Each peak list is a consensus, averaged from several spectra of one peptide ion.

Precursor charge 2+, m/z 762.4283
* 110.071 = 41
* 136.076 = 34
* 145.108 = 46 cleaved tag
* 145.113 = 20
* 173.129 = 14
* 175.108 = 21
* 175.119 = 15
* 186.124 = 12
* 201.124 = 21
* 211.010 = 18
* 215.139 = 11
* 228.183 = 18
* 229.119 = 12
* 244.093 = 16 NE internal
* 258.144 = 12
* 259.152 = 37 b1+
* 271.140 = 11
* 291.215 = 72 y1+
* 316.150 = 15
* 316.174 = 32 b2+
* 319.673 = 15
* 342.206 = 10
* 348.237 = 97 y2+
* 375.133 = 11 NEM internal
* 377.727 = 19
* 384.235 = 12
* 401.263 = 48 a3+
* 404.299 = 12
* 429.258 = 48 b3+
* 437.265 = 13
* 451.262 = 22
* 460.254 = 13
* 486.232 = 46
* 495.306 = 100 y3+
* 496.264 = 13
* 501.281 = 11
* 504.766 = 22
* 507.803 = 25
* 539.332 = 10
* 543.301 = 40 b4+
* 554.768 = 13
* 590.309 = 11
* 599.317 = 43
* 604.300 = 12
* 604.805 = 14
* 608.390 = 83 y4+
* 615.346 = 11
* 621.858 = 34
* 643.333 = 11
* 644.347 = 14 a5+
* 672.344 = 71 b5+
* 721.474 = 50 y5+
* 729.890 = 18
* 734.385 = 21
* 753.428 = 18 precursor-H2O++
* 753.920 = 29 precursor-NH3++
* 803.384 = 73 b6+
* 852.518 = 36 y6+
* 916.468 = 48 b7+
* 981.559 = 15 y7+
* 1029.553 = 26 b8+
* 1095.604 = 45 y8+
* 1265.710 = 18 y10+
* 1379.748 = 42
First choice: (itraq4)-NGINEMILFGK(itraq4) (near certain)
Mods: an iTRAQ 4-plex tag on the N-terminus and an iTRAQ 4-plex tag on K11 | Molecular formula: C63[13C]6H114N16[15N]2O18S | Theoretical neutral mass: 1522.8421 Da | Bond coverage: 10 of 10

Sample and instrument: The sample was sourced from Plasmodium falciparum. Note that fragmentation was by HCD.